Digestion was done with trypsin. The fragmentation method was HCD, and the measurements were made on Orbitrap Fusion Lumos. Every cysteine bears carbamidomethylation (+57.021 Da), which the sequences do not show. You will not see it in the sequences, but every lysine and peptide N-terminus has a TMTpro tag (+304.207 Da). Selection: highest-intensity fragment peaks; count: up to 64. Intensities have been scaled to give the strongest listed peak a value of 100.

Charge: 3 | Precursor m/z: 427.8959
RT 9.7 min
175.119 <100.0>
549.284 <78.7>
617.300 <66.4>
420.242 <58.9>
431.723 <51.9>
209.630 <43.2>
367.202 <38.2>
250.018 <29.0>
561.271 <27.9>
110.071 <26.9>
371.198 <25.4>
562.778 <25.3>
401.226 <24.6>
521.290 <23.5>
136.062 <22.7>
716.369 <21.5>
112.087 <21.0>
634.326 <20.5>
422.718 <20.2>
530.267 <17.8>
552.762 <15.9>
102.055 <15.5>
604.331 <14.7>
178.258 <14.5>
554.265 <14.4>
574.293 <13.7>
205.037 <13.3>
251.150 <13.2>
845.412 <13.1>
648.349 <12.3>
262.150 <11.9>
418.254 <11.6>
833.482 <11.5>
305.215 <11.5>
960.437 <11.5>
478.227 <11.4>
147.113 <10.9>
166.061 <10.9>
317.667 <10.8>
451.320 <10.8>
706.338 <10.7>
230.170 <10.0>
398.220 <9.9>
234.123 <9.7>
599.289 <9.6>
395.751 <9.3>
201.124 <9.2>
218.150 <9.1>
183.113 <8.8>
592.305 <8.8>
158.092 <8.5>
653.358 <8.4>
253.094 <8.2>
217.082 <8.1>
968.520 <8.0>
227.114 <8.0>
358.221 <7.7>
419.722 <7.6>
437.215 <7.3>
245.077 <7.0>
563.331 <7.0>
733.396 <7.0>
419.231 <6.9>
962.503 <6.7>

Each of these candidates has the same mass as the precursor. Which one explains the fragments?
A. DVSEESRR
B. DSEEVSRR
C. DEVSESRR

DEVSESRR (C). Totals of matched b and y ions: 5 for A, 5 for B and 11 for C.

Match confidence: 99%
Matched peaks: 175.119 is y_1; 418.254 is y_3; 209.630 is y_3++; 634.326 is y_5; 317.667 is y_5++; 733.396 is y_6; 367.202 is y_6++; 431.723 is y_7++; 420.242 is b_1; 549.284 is b_2; 648.349 is b_3; 158.092 is y_1-NH3; 401.226 is y_3-NH3; 530.267 is y_4-NH3; 617.300 is y_5-NH3; 716.369 is y_6-NH3; 845.412 is y_7-NH3; 422.718 is y_7-H2O++; 521.290 is a_2; 217.082 is internal SE; 102.055 is Imm-E; 112.087 is Imm-R-NH3; 305.215 is intact tag